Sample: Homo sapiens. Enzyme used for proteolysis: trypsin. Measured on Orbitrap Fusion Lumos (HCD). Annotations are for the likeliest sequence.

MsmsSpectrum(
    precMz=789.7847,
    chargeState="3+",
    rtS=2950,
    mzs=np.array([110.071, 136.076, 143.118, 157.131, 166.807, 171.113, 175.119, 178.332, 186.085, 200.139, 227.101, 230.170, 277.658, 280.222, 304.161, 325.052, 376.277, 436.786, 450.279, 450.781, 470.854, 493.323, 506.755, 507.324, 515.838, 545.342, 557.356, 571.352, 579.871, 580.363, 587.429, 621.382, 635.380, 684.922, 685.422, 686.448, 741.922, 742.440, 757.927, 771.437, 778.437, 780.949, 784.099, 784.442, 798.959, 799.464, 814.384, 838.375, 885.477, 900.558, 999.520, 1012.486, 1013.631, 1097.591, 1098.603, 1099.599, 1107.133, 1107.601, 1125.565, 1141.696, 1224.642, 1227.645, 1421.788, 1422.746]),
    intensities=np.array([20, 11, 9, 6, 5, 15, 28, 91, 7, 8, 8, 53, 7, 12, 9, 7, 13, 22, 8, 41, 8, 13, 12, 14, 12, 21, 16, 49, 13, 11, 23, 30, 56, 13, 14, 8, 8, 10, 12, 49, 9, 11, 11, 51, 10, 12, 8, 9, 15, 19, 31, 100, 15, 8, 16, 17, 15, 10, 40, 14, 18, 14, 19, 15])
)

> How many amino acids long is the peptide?
17 residues long.

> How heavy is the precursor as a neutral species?
The expression (m/z − 1.00728) × 3 evaluates to 2366.332 Da.

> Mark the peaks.
b7^2+ at 635.380 | intact tag at 230.170 | b6^2+ at 571.352 | y7 at 771.437 | b4^2+ at 450.781 | y9 at 999.520 | y1 at 175.119 | b1 at 587.429 | y5 at 545.342 | b4 at 900.558 | y10 isotope at 1099.599 | y10 at 1098.603 | y8 at 885.477 | b5 at 1013.631 | b5^2+ at 507.324 | b8^2+ isotope at 685.422 | b6 at 1141.696 | b8^2+ at 684.922 | b10^2+ isotope at 799.464 | parent-NH3^3+ at 784.099 | b10^2+ at 798.959

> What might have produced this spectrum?
[TMT6plex]-K[TMT6plex]PSEIQQVNNPELGLSR - confident

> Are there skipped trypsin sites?
The peptide contains none.